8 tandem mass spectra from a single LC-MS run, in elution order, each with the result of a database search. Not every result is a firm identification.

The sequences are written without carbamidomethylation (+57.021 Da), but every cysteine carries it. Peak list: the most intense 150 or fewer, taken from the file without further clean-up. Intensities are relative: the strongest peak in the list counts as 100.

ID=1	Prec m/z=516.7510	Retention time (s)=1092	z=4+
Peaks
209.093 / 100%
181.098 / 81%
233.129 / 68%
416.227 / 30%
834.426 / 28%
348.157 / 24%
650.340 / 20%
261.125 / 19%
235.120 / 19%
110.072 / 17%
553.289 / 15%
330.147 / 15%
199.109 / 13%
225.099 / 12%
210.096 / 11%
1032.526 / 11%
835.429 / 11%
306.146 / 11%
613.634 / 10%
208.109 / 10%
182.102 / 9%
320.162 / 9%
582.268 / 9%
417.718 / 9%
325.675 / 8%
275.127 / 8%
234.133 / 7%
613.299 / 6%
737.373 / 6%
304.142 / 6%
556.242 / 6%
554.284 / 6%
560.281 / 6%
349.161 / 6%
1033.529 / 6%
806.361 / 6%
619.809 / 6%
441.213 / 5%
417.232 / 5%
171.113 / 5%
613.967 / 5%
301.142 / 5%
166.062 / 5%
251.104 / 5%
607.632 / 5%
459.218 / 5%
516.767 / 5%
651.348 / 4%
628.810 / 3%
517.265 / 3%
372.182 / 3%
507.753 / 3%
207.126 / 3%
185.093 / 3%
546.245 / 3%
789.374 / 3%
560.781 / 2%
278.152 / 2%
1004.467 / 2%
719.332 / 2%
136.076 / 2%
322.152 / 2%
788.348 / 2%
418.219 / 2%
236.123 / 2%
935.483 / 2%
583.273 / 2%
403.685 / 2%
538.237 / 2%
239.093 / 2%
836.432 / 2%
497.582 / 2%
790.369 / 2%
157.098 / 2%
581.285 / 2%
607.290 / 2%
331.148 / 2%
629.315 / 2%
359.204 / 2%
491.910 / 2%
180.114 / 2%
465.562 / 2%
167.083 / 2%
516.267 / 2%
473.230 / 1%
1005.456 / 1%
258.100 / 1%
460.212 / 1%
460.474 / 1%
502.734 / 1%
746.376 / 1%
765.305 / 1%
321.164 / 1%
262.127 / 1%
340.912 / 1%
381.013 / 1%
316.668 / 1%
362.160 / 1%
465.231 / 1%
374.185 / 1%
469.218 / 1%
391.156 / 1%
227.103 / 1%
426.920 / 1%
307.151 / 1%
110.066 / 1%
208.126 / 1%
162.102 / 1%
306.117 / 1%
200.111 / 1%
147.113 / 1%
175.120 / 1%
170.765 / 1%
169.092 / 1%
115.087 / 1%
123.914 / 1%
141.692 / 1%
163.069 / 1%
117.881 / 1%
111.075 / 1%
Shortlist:
- Q[Deamidated]PPYSPHHSPTPSPHGSPR	0.90
- QPPYSPHHSPTPSPHGSPR with an M+1 precursor	0.10
Deamidation and a 13C precursor both add about 1 Da.
Calculated mass: 2062.9609 Da
Precursor error: +6.8 ppm
Backbone bonds with an ion: 15 of 18
Protein match: Nuclear factor of activated T-cells, cytoplasmic 1 (NFATC1, O95644)
Order not shown by the fragments: Q1-P2, P3-Y4, S17-P18
Identified fragments for the leading candidate:
imm. H: 110.072
imm. H 13C: 111.075
imm. Y: 136.076
internal-SP-CO: 157.098
internal-SP-H2O: 167.083
y1: 175.120
internal-SP: 185.093
a2: 199.109
a2 13C: 200.111
internal-PH-CO: 207.126
b2-H2O: 209.093
b2-H2O 13C: 210.096
internal-HS: 225.099
b2: 227.103
internal-PY-CO: 233.129
internal-PY-CO 13C: 234.133
internal-PH: 235.120
internal-PH 13C: 236.123
internal-YS: 251.104
internal-PY: 261.125
internal-PY 13C: 262.127
internal-HH: 275.127
internal-SPH-H2O: 304.142
b3-H2O: 306.146
b3-H2O 13C: 307.151
y6-H2O^2+: 316.668
internal-SPH: 322.152
y6^2+: 325.675
internal-PYS-H2O: 330.147
internal-PYS-H2O 13C: 331.148
internal-PYS: 348.157
internal-PYS 13C: 349.161
y3: 359.204
internal-HHS: 362.160
internal-PHH: 372.182
y4: 416.227
y4 13C: 417.232
y8^2+: 417.718
y8^2+ 13C: 418.219
y13^3+: 465.231
y13^3+ 13C: 465.562
b4-H2O: 469.218
y14^3+: 497.582
y10-H2O^2+: 507.753
y5: 553.289
b5-H2O: 556.242
y11^2+: 560.281
y11^2+ 13C: 560.781
internal-PYSPH: 582.268
internal-PYSPH 13C: 583.273
y17^3+: 613.299
y17^3+ 13C: 613.634
y17^3+ 13C2: 613.967
y12-H2O^2+: 619.809
y12^2+: 628.810
y12^2+ 13C: 629.315
y6: 650.340
y6 13C: 651.348
internal-PYSPHH: 719.332
y7: 737.373
y15^2+: 789.374
y8: 834.426
y8 13C: 835.429
y8 13C2: 836.432
y9: 935.483
y10: 1032.526
y10 13C: 1033.529

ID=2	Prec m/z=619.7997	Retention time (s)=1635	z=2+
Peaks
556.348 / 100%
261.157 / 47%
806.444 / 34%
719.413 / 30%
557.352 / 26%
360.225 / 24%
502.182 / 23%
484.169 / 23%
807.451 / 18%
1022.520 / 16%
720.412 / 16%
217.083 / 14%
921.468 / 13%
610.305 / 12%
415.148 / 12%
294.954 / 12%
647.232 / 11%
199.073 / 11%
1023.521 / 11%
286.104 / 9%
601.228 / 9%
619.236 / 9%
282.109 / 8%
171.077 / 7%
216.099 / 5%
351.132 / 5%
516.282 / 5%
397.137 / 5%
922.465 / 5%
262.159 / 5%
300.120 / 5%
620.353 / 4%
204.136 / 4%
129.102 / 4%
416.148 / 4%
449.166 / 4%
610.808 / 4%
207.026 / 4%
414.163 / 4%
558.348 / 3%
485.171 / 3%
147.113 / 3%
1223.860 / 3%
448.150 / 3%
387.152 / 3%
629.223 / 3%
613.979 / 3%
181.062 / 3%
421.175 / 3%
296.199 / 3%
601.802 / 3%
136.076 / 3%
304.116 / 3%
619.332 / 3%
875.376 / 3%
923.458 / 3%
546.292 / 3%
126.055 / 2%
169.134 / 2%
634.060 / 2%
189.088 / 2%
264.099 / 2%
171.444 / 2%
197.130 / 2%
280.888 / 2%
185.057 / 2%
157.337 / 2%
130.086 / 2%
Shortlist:
- Q[Deamidated]STDSYPVVGGK	0.99
Calculated mass: 1237.5826 Da
Precursor error: +1.8 ppm
Backbone bonds with an ion: 9 of 11
Protein match: Nuclear factor of activated T-cells, cytoplasmic 1 (NFATC1, O95644)
Order not shown by the fragments: Q1-S2, P7-V8
Identified fragments:
y1-H2O: 129.102
y1-NH3: 130.086
imm. Y: 136.076
y1: 147.113
internal-PV-CO: 169.134
a2: 189.088
internal-PV: 197.130
b2-H2O: 199.073
y2: 204.136
b2: 217.083
y3: 261.157
y3 13C: 262.159
internal-STD-H2O: 286.104
internal-PVV: 296.199
b3-H2O: 300.120
internal-STD: 304.116
y4: 360.225
b4-H2O: 415.148
b4-H2O 13C: 416.148
b5-H2O: 502.182
y6: 556.348
y6 13C: 557.352
y7: 719.413
y7 13C: 720.412
y8: 806.444
y8 13C: 807.451
y9: 921.468
y9 13C: 922.465
y10: 1022.520
y10 13C: 1023.521

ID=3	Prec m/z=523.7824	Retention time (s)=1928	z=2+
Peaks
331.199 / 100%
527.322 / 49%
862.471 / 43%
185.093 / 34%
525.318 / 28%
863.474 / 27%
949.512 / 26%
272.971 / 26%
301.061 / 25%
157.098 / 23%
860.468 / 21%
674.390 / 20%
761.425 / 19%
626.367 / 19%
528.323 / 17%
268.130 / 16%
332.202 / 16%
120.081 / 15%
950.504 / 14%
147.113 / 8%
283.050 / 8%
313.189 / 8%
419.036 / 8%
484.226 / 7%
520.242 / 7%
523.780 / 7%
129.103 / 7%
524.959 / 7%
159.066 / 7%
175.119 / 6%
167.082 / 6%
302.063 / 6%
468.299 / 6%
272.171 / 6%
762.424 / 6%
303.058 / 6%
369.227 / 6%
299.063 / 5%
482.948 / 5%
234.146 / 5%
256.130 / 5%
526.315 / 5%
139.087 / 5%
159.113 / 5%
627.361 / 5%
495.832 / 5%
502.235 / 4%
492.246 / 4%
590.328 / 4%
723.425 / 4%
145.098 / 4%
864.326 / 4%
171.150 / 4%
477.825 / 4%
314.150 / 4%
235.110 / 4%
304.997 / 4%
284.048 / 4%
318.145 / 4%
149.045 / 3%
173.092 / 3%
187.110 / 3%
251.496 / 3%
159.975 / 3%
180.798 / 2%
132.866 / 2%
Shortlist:
- PSTSFPVPSK	0.99
Calculated mass: 1045.5444 Da
Precursor error: +5.6 ppm
Backbone bonds with an ion: 8 of 9
Protein match: Nuclear factor of activated T-cells, cytoplasmic 1 (NFATC1, O95644)
Order not shown by the fragments: P6-V7
Identified fragments:
imm. F: 120.081
y1-H2O: 129.103
y1: 147.113
a2: 157.098
b2-H2O: 167.082
b2: 185.093
y2: 234.146
internal-SF: 235.110
b3-H2O: 268.130
y3-H2O: 313.189
y3: 331.199
y3 13C: 332.202
a5: 492.246
b5-H2O: 502.235
b5: 520.242
precursor^2+: 523.780
y5: 527.322
y5 13C: 528.323
y6: 674.390
y7: 761.425
y7 13C: 762.424
y8: 862.471
y8 13C: 863.474
y9: 949.512

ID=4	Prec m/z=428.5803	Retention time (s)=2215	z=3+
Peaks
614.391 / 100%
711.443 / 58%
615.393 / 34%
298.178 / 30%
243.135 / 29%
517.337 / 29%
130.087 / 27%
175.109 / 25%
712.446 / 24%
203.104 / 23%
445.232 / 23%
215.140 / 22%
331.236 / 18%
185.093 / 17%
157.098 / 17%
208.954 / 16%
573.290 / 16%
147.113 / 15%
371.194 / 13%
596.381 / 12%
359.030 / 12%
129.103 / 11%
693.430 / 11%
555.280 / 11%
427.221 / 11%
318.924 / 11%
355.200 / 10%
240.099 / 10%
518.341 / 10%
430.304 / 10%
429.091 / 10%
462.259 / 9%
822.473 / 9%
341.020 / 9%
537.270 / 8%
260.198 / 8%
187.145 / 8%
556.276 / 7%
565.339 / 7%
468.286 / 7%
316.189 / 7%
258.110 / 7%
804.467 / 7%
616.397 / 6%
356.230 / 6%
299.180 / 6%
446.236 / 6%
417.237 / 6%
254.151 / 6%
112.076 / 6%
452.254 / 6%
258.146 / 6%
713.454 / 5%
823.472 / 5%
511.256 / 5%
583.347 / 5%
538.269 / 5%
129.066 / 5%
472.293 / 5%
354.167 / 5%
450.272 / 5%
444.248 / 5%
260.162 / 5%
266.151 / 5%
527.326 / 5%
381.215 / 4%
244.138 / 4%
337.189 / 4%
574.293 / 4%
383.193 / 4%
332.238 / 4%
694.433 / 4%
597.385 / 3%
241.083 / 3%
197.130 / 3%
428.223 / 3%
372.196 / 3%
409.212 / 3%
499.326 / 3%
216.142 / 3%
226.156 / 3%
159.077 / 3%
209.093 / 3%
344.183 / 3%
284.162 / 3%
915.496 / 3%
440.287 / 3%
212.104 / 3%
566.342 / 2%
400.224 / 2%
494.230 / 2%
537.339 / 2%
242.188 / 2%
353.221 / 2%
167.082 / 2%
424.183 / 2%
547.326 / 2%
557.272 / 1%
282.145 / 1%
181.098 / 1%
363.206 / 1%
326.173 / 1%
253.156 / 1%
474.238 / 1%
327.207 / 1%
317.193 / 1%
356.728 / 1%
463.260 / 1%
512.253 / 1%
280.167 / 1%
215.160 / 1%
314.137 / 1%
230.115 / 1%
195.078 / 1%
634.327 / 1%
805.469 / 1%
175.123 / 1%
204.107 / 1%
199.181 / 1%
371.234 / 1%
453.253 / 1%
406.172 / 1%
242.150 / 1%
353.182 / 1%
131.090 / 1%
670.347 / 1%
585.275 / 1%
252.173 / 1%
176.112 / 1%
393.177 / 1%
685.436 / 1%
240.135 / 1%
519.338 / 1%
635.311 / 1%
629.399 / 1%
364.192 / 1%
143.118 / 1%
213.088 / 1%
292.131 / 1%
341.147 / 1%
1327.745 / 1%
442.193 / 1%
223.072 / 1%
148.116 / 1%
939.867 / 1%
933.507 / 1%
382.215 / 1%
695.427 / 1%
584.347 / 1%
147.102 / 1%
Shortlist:
- TTLEQPPSVALK	0.99
Calculated mass: 1282.7133 Da
Precursor error: +4.5 ppm
Backbone bonds with an ion: 10 of 11
Protein match: Nuclear factor of activated T-cells, cytoplasmic 1 (NFATC1, O95644)
Order not shown by the fragments: none
Identified fragments:
y1-H2O: 129.103
y1-NH3: 130.087
y1-NH3 13C: 131.090
y1: 147.113
y1 13C: 148.116
a2: 175.109
a2 13C: 176.112
b2-H2O: 185.093
internal-TL-CO: 187.145
internal-TL-H2O: 197.130
b2: 203.104
b2 13C: 204.107
internal-TL: 215.140
internal-TL 13C: 216.142
internal-EQ-CO: 230.115
internal-EQ-H2O: 240.099
internal-SVA-H2O: 240.135
y2-H2O: 242.188
internal-LE: 243.135
internal-LE 13C: 244.138
internal-EQ: 258.110
internal-SVA: 258.146
y2: 260.198
internal-PSV-H2O: 266.151
internal-PPS: 282.145
internal-PSV: 284.162
b3-H2O: 298.178
b3-H2O 13C: 299.180
b3: 316.189
b3 13C: 317.193
internal-TLE-H2O: 326.173
y3: 331.236
y3 13C: 332.238
internal-TLE: 344.183
internal-LEQ-H2O: 353.182
internal-PSVA: 355.200
internal-LEQ: 371.194
internal-LEQ 13C: 372.196
internal-PPSV: 381.215
internal-PPSV 13C: 382.215
a4: 417.237
y4: 430.304
b4: 445.232
b4 13C: 446.236
internal-PPSVA: 452.254
internal-PPSVA 13C: 453.253
internal-PSVAL: 468.286
y5-H2O: 499.326
y5: 517.337
y5 13C: 518.341
b5-H2O: 555.280
internal-PPSVAL: 565.339
internal-PPSVAL 13C: 566.342
b5: 573.290
b5 13C: 574.293
y6-H2O: 596.381
y6-H2O 13C: 597.385
y6: 614.391
y6 13C: 615.393
y6 13C2: 616.397
b6: 670.347
y7-H2O: 693.430
y7-H2O 13C: 694.433
y7: 711.443
y7 13C: 712.446
y7 13C2: 713.454
y8-NH3: 822.473
y8-NH3 13C: 823.472

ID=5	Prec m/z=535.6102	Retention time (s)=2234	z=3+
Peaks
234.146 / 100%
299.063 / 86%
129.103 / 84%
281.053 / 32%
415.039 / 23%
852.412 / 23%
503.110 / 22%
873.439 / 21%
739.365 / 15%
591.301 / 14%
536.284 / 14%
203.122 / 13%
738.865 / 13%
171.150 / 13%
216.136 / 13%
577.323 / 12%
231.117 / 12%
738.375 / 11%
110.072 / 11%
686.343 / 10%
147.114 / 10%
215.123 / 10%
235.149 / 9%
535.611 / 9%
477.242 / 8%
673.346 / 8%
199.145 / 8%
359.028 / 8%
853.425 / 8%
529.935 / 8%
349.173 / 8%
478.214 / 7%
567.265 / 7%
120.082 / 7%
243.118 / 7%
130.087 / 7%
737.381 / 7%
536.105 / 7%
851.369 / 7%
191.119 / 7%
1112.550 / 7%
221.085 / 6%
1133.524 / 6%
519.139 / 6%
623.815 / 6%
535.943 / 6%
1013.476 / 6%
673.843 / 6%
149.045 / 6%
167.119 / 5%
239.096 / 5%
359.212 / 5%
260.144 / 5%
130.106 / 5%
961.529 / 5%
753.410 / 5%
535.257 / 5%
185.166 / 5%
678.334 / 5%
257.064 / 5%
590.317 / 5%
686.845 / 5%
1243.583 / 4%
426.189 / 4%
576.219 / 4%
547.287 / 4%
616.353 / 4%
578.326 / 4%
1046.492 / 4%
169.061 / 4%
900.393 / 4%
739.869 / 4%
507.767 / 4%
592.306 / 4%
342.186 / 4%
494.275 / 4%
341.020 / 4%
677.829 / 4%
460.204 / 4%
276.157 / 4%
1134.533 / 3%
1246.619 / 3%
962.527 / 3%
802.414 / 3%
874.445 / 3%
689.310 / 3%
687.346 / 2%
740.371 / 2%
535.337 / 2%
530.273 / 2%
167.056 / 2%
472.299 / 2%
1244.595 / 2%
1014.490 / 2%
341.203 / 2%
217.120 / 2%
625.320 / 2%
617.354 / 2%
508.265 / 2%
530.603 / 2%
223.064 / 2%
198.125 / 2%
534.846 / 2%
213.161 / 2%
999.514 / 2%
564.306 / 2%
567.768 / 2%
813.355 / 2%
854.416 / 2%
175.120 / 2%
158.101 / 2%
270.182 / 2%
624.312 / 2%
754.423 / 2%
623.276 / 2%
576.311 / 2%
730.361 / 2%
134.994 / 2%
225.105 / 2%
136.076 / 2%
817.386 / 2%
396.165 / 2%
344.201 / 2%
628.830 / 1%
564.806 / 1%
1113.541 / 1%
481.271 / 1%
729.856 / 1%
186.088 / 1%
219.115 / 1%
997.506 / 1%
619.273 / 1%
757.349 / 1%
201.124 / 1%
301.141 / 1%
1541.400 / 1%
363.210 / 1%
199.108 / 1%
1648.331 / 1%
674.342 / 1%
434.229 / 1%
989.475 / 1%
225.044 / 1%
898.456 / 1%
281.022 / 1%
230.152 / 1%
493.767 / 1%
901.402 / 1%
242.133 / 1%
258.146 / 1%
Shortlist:
- KMVLSGHNFLQ[Deamidated]DSK	0.98
Calculated mass: 1603.8028 Da
Precursor error: +3.7 ppm
Backbone bonds with an ion: 13 of 13
Protein match: Nuclear factor of activated T-cells, cytoplasmic 1 (NFATC1, O95644)
Order not shown by the fragments: none
Identified fragments:
imm. H: 110.072
imm. F: 120.082
y1-H2O: 129.103
y1-NH3: 130.087
y1-H2O 13C: 130.106
y1: 147.114
y2-H2O: 216.136
y2-NH3: 217.120
y2: 234.146
y2 13C: 235.149
b2-H2O: 242.133
b2-NH3: 243.118
internal-LSG: 258.146
b2: 260.144
b3-H2O: 341.203
b3-NH3: 342.186
internal-MVL: 344.201
y3: 349.173
b3: 359.212
internal-SGHN: 396.165
b8^2+: 434.229
y4-H2O: 460.204
b4: 472.299
y4: 478.214
b9^2+: 507.767
b9^2+ 13C: 508.265
precursor-NH3^3+: 529.935
precursor-NH3^3+ 13C: 530.273
precursor-NH3^3+ 13C2: 530.603
precursor^3+: 535.611
precursor^3+ 13C: 535.943
b10^2+: 564.306
b10^2+ 13C: 564.806
y10^2+: 567.265
y10^2+ 13C: 567.768
y5: 591.301
y5 13C: 592.306
b6: 616.353
b6 13C: 617.354
y11^2+: 623.815
y11^2+ 13C: 624.312
b11^2+: 628.830
y12^2+: 673.346
y12^2+ 13C: 673.843
y12^2+ 13C2: 674.342
b12-NH3^2+: 677.829
b12-NH3^2+ 13C: 678.334
b12^2+: 686.343
b12^2+ 13C: 686.845
b12^2+ 13C2: 687.346
b13^2+: 729.856
y13-NH3^2+: 730.361
y6: 738.375
y13^2+: 738.865
y13^2+ 13C: 739.365
y13^2+ 13C2: 739.869
y13^2+ 13C3: 740.371
b7: 753.410
y7: 852.412
y8: 989.475
b9-NH3: 997.506
y9: 1046.492
y10: 1133.524
y10 13C: 1134.533
y11: 1246.619

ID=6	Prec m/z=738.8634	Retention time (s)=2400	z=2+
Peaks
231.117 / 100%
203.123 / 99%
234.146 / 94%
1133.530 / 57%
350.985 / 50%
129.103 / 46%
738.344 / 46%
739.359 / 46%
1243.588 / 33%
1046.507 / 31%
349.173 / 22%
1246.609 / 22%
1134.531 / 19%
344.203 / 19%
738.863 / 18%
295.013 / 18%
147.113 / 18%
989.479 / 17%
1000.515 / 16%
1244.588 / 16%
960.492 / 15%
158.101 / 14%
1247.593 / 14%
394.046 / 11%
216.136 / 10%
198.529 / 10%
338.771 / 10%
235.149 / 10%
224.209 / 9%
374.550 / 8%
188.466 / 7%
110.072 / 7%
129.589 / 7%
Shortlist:
- MVLSGHN[Deamidated]FLQDSK	0.70
- MVLSGHNFLQ[Deamidated]DSK	0.30
The site of the modification is ambiguous.
Protein match: Nuclear factor of activated T-cells, cytoplasmic 1 (NFATC1, O95644)
Identified fragments for the leading candidate:
imm. H: 110.072
y1-H2O: 129.103
y1: 147.113
a2: 203.123
y2-H2O: 216.136
b2: 231.117
y2: 234.146
y2 13C: 235.149
b3: 344.203
y3: 349.173
precursor^2+: 738.863
y8: 989.479
b9: 1000.515
y9: 1046.507
y10: 1133.530
y10 13C: 1134.531
b11: 1243.588
b11 13C: 1244.588
y11: 1246.609

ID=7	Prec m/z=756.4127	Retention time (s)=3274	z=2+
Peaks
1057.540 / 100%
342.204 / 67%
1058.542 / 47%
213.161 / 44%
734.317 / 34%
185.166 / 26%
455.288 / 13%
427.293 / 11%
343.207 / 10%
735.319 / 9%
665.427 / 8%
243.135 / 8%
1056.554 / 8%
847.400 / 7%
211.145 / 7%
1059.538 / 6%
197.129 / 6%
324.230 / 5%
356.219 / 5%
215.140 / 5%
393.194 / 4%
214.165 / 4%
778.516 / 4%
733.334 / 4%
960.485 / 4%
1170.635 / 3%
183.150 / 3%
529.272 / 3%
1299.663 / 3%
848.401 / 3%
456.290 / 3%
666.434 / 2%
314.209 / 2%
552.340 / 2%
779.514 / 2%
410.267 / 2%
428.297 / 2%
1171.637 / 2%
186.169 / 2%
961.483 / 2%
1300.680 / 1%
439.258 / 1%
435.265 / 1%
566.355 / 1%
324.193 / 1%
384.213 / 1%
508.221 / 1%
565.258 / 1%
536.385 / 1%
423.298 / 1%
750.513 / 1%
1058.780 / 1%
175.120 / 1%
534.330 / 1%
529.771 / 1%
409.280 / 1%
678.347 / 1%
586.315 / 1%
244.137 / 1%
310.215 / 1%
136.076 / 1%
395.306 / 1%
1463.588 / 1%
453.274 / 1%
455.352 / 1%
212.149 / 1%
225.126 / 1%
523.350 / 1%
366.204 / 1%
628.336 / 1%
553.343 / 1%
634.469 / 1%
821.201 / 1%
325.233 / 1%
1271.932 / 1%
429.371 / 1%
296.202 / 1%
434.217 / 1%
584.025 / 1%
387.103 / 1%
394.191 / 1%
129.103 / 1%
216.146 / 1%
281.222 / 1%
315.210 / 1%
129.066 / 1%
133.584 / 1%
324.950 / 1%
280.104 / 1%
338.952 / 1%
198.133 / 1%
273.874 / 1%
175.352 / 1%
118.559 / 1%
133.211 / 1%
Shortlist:
- VLEIPLLPEN[Deamidated]SMR	0.99
Calculated mass: 1510.8065 Da
Precursor error: +2.9 ppm
Backbone bonds with an ion: 9 of 12
Protein match: Nuclear factor of activated T-cells, cytoplasmic 1 (NFATC1, O95644)
Order not shown by the fragments: V1-L2, P8-E9, S11-M12
Identified fragments:
y1: 175.120
internal-IP-CO: 183.150
a2: 185.166
a2 13C: 186.169
internal-IP: 211.145
internal-IP 13C: 212.149
b2: 213.161
b2 13C: 214.165
internal-LE-CO: 215.140
internal-LE-CO 13C: 216.146
internal-LE-H2O: 225.126
internal-LE: 243.135
internal-LE 13C: 244.137
a3: 314.209
a3 13C: 315.210
b3-H2O: 324.193
internal-IPL: 324.230
internal-IPL 13C: 325.233
b3: 342.204
b3 13C: 343.207
internal-LEI: 356.219
y3: 393.194
a4: 427.293
a4 13C: 428.297
internal-LEIP: 453.274
b4: 455.288
b4 13C: 456.290
y4: 508.221
y9^2+: 529.272
y9^2+ 13C: 529.771
b5-H2O: 534.330
b5: 552.340
b5 13C: 553.343
b6: 665.427
b6 13C: 666.434
y6: 734.317
y6 13C: 735.319
a7: 750.513
b7: 778.516
b7 13C: 779.514
y7: 847.400
y7 13C: 848.401
y8: 960.485
y8 13C: 961.483
y9: 1057.540
y9 13C: 1058.542
y9 13C2: 1059.538
y10: 1170.635
y10 13C: 1171.637
y11: 1299.663

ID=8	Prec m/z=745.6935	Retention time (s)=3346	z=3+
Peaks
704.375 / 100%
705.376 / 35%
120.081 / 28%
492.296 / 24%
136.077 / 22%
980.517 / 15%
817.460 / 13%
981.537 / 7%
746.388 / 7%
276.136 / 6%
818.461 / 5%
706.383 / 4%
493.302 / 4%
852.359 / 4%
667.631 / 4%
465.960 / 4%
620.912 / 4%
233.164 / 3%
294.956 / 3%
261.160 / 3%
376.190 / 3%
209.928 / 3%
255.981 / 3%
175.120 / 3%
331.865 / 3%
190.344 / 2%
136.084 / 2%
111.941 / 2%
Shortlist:
- FLDM[Oxidation]SQNQFQYLPDGFLR	0.90
Calculated mass: 2234.0466 Da
Precursor error: +5.4 ppm
Backbone bonds with an ion: 8 of 17
Protein match: Transforming growth factor beta activator LRRC33 (NRROS, Q86YC3)
Order not shown by the fragments: F1-L2, M4-N7, Q8-Q10, P13-D14, G15-L17
Identified fragments:
imm. F: 120.081
imm. Y: 136.077
y1: 175.120
a2: 233.164
b2: 261.160
internal-QF: 276.136
b3: 376.190
y4: 492.296
y4 13C: 493.302
y6: 704.375
y6 13C: 705.376
y6 13C2: 706.383
y7: 817.460
y7 13C: 818.461
b7: 852.359
y8: 980.517

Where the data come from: organism=Homo sapiens. Peptides were produced with trypsin as the protease. Fragmentation used: HCD.